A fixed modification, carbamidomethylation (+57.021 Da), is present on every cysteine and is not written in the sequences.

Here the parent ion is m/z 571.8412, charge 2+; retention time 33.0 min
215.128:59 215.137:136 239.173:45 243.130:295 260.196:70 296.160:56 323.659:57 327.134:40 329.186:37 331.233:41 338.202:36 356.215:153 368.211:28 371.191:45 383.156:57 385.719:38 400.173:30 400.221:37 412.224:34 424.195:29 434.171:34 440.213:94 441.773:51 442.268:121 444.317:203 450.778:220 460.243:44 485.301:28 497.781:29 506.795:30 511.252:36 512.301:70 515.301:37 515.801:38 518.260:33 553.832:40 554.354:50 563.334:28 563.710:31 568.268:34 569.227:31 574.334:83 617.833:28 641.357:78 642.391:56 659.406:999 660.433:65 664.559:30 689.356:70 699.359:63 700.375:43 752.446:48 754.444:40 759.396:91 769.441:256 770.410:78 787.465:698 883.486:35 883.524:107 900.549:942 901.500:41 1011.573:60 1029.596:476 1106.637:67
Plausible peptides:
1. LTGGAAVEALIK, probability 0.95
PTMs: none
Theoretical neutral mass: 1141.6707 Da
Mass error: -2.5 ppm
Matched intensity: 19%
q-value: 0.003
Taxon: Caulobacter vibrioides
Neutral mass: 1141.668 Da
Order not fixed by the main ion series: A6-E8, I11-K12
Ions assigned: 260.20 [y2], 444.32 [y4], 1029.60 [y11], 515.30 [y11(2+)], 215.14 [b2], 329.19 [b4], 400.22 [b5], 699.36 [b8], 770.41 [b9], 883.49 [b10], 1011.57 [y11-H2O], 506.80 [y11-NH3(2+)], 563.33 [precursor-NH3(2+)], 515.80 [y11(2+)+i]

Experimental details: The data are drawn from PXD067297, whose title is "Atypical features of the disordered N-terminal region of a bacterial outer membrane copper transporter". The biological material was derived from Caulobacter vibrioides NA1000. Recorded for this sample: strain: NA1000; medium: PYE. Protease used: trypsin. Instrument: timsTOF Pro.